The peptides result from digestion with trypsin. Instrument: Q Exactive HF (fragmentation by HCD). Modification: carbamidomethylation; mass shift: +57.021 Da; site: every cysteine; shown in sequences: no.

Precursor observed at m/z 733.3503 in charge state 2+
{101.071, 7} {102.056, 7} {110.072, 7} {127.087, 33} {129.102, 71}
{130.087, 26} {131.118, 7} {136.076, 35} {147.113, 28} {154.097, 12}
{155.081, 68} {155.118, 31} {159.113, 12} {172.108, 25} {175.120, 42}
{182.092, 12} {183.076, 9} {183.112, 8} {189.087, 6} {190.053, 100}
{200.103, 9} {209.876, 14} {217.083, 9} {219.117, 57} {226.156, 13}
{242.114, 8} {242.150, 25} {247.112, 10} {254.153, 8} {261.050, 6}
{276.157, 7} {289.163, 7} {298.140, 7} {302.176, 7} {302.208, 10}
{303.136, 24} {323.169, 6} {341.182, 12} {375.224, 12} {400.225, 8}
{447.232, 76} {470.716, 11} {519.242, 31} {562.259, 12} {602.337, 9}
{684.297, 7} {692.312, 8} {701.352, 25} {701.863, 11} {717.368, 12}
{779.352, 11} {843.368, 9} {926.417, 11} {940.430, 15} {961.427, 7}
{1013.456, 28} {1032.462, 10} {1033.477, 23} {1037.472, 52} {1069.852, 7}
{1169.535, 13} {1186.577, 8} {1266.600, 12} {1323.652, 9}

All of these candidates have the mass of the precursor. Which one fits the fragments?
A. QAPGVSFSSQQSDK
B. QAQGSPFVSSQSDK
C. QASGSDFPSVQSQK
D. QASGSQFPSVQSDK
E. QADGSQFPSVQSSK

A - QAPGVSFSSQQSDK. Counting the matched b and y ions gives 8 for A, 3 for B, 3 for C, 3 for D and 3 for E.

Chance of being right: 99%
Fragment matches: 101.07 is a1, 129.10 is y1-H2O, 130.09 is y1-NH3, 147.11 is y1, 172.11 is a2, 182.09 is b2-H2O, 183.08 is b2-NH3, 200.10 is b2, 692.31 is y6, 779.35 is y7, 926.42 is y8, 1013.46 is y9, 1169.54 is y11, 1266.60 is y12